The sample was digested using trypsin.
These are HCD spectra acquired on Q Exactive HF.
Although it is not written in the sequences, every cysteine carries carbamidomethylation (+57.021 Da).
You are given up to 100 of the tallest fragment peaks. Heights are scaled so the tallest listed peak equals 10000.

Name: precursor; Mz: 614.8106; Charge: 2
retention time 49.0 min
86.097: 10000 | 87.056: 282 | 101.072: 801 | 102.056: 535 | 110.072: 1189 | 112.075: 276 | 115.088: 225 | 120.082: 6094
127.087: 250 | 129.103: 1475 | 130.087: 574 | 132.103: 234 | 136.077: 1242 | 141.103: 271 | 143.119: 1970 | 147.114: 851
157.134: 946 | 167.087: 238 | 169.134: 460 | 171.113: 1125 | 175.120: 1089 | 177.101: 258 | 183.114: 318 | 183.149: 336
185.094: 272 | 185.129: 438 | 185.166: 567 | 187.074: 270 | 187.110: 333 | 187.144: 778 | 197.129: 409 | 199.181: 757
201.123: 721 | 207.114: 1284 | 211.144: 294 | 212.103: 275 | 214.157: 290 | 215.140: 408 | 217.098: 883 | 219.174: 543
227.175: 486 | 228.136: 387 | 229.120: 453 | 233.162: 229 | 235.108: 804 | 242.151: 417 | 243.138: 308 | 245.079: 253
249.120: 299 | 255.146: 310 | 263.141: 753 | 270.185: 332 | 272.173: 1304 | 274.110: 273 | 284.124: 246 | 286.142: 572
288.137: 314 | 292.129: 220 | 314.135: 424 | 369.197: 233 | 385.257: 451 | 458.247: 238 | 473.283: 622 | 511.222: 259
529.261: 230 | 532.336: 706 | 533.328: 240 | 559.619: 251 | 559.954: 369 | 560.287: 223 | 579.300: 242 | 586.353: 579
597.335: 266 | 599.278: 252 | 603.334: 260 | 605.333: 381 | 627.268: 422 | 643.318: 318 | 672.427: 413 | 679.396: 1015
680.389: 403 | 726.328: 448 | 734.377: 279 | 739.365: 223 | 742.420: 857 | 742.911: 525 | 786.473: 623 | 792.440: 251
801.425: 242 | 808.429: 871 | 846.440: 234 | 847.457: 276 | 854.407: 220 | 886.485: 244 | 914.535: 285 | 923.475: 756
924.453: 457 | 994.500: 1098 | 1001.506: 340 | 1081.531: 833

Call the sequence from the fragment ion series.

Precursor m/z 614.8106 at 2+ works out to 1227.607 Da neutral mass.

y series, reading in from the C-terminus, initial value water plus a proton (19.018):
y1 175.120: +156.102 = R
y2 272.173: +97.053 = P
y3 385.257: +113.084 = L/I
y5 679.396: +294.139 = perhaps F + F
y6 808.429: +129.033 = E
y7 923.475: +115.046 = D
y8 994.500: +71.025 = A
y9 1081.531: +87.031 = S
From the last y ion up to MH+: 147.08 = F

From these steps alone: FSADE<294.139>LPR. Read L as L or I.

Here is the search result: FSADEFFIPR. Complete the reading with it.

294.139: FF, 294.137 by calculation
Whole peptide: calculated 1227.592 Da, measured 1227.607.

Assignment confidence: almost certain, 99%
Assigned peaks:
y1 175.120
y2 272.173
y3 385.257
y5 679.396
y6 808.429
y7 923.475
y8 994.500
y9 1081.531
b2 235.108
y2-NH3 255.146
b2-H2O 217.098
b3-H2O 288.137
a2 207.114
int IP-CO 183.149
int IP 211.144
int DE 245.079
L/I immonium 86.097
E immonium 102.056
F immonium 120.082